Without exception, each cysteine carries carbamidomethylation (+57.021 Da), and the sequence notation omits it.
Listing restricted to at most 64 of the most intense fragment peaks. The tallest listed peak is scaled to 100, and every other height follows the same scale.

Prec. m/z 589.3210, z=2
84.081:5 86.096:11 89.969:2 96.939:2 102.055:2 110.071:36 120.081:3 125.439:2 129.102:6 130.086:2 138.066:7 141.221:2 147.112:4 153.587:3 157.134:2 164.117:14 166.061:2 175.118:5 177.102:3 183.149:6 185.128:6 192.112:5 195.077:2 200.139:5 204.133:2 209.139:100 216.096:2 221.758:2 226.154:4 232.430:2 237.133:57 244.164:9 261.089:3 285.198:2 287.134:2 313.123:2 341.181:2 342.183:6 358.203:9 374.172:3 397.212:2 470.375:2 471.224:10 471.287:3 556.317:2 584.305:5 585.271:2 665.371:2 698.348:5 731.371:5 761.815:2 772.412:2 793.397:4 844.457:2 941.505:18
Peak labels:
mz,ion
147.11,y1
244.16,y2
358.20,y3
471.29,y4
731.37,y6
844.46,y7
941.51,y8
237.13,b2
129.10,y1-H2O
130.09,y1-NH3
226.15,y2-H2O
341.18,y3-NH3
209.14,a2
261.09,ME internal
342.18,PLM internal
374.17,LME internal
471.22,PLME internal
584.31,PLMEL internal
698.35,PLMELN internal
84.08,immonium K-NH3
86.10,immonium L/I
102.06,immonium E
110.07,immonium H
Peptide: HVPLMELNPK (0.99)
PTMs: none
Chemical formula: C53H88N14O14S
Calculated mass: 1176.6325 Da
Precursor mass error: -4.3 ppm
Share of listed intensity explained: 75%
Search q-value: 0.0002
Species: Nitrospira moscoviensis
Neutral mass: 1176.627 Da

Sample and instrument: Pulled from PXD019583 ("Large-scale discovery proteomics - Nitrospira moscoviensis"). The sample was obtained from Nitrospira moscoviensis. Conditions of this sample: run type: fraction series; strain: M-1; genome: NZ_CP011801.1; material: cells; medium: NOB mineral salts medium with nitrite; setting: membrane bioreactor, steady state; extract: soluble protein fraction, high pH reversed-phase fractionated; fraction: high pH fraction 5. Proteins were digested with trypsin. The instrument in this experiment was Q Exactive.